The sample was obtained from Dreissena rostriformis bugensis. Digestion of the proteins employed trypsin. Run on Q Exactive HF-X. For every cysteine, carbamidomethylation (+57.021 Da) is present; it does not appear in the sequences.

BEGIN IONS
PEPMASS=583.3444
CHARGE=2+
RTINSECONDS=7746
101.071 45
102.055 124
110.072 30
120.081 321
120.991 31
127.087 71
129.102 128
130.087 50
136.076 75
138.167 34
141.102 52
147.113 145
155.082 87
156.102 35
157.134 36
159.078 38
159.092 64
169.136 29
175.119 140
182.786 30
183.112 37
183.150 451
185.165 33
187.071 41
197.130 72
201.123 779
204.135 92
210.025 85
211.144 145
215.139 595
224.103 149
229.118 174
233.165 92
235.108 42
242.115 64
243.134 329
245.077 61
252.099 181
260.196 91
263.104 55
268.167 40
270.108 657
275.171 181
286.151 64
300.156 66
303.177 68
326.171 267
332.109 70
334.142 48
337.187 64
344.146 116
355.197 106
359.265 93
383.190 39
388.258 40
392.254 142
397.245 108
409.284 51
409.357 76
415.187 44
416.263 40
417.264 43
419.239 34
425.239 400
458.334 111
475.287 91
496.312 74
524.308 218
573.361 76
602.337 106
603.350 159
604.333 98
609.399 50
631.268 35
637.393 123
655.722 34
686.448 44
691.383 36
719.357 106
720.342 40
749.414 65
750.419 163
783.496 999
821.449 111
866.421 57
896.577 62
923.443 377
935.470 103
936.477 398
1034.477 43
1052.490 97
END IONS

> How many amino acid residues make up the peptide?
The peptide is 11 residues long.

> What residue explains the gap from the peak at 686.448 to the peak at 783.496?
Measured gap 97.048 versus residue mass 97.053: a match to proline (P).

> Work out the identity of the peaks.
y1 = 147.113 | y2 = 260.196 | y3 = 359.265 | y4 = 458.334 | y5 = 573.361 | y6 = 686.448 | y7 = 783.496 | y7++ = 392.254 | y8 = 896.577 | b3 = 270.108 | b4 = 383.190 | y1-H2O = 129.102 | y1-NH3 = 130.087 | b3-H2O = 252.099 | a3 = 242.115 | a4 = 355.197 | int(GPL) = 268.167 | int(PLD) = 326.171 | int(PLDV) = 425.239 | int(PLDVV) = 524.308 | int(PLDVVL) = 637.393

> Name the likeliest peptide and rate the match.
DGPLPLDVVLK
Estimated probability: 99%
Probable second peptide in the scan: DIDAFWLQR, charge 2, m/z 582.29; its peaks: y1 = 175.119 | b2 = 229.118 | y2 = 303.177 | b3 = 344.146 | y3 = 416.263 | y4 = 602.337 | y7 = 935.470